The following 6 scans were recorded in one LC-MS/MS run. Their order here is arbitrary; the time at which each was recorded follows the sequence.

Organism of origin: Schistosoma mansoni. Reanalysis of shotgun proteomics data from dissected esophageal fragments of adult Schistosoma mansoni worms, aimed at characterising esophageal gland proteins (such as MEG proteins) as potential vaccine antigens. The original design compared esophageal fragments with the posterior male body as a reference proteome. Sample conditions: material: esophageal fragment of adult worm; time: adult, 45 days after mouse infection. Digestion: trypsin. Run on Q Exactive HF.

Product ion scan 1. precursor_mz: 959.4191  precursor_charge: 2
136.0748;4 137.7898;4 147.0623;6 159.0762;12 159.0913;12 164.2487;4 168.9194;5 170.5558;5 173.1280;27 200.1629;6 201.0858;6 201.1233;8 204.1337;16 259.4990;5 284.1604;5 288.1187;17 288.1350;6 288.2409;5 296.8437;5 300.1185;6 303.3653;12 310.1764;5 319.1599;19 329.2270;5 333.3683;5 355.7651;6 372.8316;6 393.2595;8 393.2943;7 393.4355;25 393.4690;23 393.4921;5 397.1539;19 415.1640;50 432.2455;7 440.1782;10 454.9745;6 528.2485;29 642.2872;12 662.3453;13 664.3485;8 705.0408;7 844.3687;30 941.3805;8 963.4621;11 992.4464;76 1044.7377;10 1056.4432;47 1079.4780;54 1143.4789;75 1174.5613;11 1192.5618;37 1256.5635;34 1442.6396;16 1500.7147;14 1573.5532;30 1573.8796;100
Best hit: SAESTWLSPDAMANM[Oxidation]YK (95%)
Labelled peaks: 310.1764 y2 +YK; 642.2872 y5 +ANM[Oxidation]; 844.3687 y7 +AM; 1056.4432 y9 +PD; 1143.4789 y10 +S; 1256.5635 y11 +L; 1442.6396 y12 +W; 159.0762 b2 +SA; 288.1187 b3 +E; 941.3805 y8-H2O; 992.4464 y9-CH4SO; 1079.4780 y10-CH4SO; 1192.5618 y11-CH4SO; 300.1185 SPD internal; 415.1640 PDAM internal; 136.0748 imm. Y; 159.0913 imm. W
Retention time: 59.5 min

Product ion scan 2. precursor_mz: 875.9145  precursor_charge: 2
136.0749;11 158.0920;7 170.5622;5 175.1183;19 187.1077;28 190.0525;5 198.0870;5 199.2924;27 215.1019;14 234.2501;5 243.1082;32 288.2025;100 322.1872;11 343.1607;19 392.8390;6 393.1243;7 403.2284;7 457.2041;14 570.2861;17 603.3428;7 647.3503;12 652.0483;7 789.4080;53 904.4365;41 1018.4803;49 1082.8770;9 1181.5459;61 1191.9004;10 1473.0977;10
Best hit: DVQNLYNN[Deamidated]GETVDLR (99%)
Labelled peaks: 175.1183 y1 +R; 288.2025 y2 +L; 403.2284 y3 +D; 603.3428 y5 +TV; 789.4080 y7 +GE; 904.4365 y8 +N[Deamidated]; 1018.4803 y9 +N; 1181.5459 y10 +Y; 215.1019 b2 +DV; 343.1607 b3 +Q; 457.2041 b4 +N; 570.2861 b5 +L; 158.0920 y1-NH3; 187.1077 a2; 243.1082 QN internal; 136.0749 imm. Y
Retention time: 54.8 min

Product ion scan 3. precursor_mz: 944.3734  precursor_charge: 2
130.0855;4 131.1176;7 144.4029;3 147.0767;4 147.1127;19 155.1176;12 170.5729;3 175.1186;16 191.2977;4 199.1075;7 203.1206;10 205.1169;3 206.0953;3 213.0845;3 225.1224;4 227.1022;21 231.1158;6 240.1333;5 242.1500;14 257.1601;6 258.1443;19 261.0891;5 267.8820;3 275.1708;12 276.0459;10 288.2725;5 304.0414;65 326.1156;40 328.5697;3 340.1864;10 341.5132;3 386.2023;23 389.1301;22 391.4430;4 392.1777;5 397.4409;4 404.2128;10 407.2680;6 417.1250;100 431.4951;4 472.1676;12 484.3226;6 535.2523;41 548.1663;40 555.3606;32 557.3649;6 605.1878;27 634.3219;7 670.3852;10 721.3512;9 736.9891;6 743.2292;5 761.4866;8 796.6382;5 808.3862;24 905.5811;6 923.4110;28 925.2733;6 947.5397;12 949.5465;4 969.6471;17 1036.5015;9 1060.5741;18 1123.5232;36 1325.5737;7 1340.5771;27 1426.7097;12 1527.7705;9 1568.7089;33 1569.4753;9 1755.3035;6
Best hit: C[Pyro-carbamidomethyl]C[Carbamidomethyl]LMGC[Carbamidomethyl]SIDSSVMEQK (90%)
Labelled peaks: 147.1127 y1 +K; 275.1708 y2 +Q; 404.2128 y3 +E; 535.2523 y4 +M; 634.3219 y5 +V; 721.3512 y6 +S; 808.3862 y7 +S; 923.4110 y8 +D; 1036.5015 y9 +I; 1123.5232 y10 +S; 1340.5771 y12 +GC[Carbamidomethyl]; 304.0414 b2 +C[Pyro-carbamidomethyl]C[Carbamidomethyl]; 417.1250 b3 +L; 548.1663 b4 +M; 605.1878 b5 +G; 130.0855 y1-NH3; 257.1601 y2-H2O; 258.1443 y2-NH3; 386.2023 y3-H2O; 276.0459 a2; 389.1301 a3; 203.1206 VM-CO internal; 231.1158 VM internal; 261.0891 ME internal
Retention time: 69.3 min

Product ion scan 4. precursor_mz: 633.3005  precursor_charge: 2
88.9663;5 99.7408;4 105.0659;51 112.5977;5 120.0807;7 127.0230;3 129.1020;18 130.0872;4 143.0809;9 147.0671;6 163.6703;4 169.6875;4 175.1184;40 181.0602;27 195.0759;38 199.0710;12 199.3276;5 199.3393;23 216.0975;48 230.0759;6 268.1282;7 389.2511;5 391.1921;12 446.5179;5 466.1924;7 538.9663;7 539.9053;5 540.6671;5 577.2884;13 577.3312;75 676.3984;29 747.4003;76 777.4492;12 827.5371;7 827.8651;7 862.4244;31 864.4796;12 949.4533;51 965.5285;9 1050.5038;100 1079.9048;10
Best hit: SQTSN[Deamidated]GLSVTDR (99%)
Labelled peaks: 175.1184 y1 +R; 391.1921 y3 +TD; 577.2884 y5 +SV; 747.4003 y7 +GL; 862.4244 y8 +N[Deamidated]; 949.4533 y9 +S; 1050.5038 y10 +T; 216.0975 b2 +SQ; 199.0710 b2-NH3
Retention time: 29.4 min

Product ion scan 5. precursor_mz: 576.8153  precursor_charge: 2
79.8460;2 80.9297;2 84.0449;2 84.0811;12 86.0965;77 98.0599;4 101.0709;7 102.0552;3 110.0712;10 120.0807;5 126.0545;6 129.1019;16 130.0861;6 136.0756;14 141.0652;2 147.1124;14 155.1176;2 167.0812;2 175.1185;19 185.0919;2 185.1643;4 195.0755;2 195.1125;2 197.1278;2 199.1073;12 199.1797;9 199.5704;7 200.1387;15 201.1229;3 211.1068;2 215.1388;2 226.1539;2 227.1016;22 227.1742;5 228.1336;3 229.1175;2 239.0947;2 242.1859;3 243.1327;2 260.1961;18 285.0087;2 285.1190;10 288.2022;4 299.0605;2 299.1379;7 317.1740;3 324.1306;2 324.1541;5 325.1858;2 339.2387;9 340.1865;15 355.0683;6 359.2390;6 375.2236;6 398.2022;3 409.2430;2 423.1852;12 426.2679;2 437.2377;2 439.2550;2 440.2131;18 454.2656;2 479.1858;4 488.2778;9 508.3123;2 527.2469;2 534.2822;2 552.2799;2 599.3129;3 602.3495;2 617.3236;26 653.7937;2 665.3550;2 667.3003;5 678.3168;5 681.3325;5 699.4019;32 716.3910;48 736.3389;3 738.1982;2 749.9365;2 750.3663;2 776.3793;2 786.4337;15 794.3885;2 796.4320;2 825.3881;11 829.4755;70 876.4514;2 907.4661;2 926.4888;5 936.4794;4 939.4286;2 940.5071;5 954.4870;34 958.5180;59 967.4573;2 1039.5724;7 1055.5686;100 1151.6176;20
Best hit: PPELVEEAIR (99%)
Labelled peaks: 175.1185 y1 +R; 288.2022 y2 +I; 359.2390 y3 +A; 488.2778 y4 +E; 617.3236 y5 +E; 716.3910 y6 +V; 829.4755 y7 +L; 958.5180 y8 +E; 1055.5686 y9 +P; 195.1125 b2 +PP; 324.1541 b3 +E; 437.2377 b4 +L; 665.3550 b6 +VE; 794.3885 b7 +E; 599.3129 y5-H2O; 940.5071 y8-H2O; 776.3793 b7-H2O; 409.2430 a4; 199.1073 PE-CO internal; 201.1229 VE-CO internal; 211.1068 VE-H2O internal; 215.1388 EL-CO internal; 227.1016 PE internal; 229.1175 VE internal; 243.1327 EL internal; 340.1865 PEL internal; 439.2550 PELV internal; 84.0449 imm. E-H2O; 86.0965 imm. L/I; 102.0552 imm. E
Retention time: 48.6 min

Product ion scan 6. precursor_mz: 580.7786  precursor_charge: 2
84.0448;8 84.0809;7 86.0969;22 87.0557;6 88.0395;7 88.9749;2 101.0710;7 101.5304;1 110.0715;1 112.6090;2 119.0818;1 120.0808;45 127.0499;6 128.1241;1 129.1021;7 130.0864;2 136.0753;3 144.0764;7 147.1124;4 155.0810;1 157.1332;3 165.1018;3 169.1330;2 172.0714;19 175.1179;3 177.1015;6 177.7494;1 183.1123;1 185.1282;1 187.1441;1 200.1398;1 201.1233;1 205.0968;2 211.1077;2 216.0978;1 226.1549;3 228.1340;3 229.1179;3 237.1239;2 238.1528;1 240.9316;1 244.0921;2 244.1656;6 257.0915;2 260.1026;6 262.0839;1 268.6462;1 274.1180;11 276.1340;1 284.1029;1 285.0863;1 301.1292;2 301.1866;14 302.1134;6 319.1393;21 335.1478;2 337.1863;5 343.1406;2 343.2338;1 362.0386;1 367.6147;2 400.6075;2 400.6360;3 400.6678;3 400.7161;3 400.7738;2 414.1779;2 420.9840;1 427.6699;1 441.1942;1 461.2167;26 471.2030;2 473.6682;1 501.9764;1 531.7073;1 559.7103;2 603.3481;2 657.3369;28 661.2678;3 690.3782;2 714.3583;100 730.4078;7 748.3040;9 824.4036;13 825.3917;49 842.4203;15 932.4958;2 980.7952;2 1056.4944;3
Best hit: NGFQGPVC[Carbamidomethyl]GPK (99%)
Labelled peaks: 147.1124 y1 +K; 244.1656 y2 +P; 301.1866 y3 +G; 461.2167 y4 +C[Carbamidomethyl]; 657.3369 y6 +PV; 714.3583 y7 +G; 842.4203 y8 +Q; 172.0714 b2 +NG; 319.1393 b3 +F; 129.1021 y1-H2O; 130.0864 y1-NH3; 226.1549 y2-H2O; 825.3917 y8-NH3; 301.1292 b3-H2O; 302.1134 b3-NH3; 87.0557 a1; 144.0764 a2; 155.0810 GP internal; 177.1015 GF-CO internal; 205.0968 GF internal; 276.1340 FQ internal; 414.1779 GPVC[Carbamidomethyl] internal; 84.0448 imm. Q-NH3; 84.0809 imm. K-NH3; 101.0710 imm. Q; 120.0808 imm. F
Retention time: 32.9 min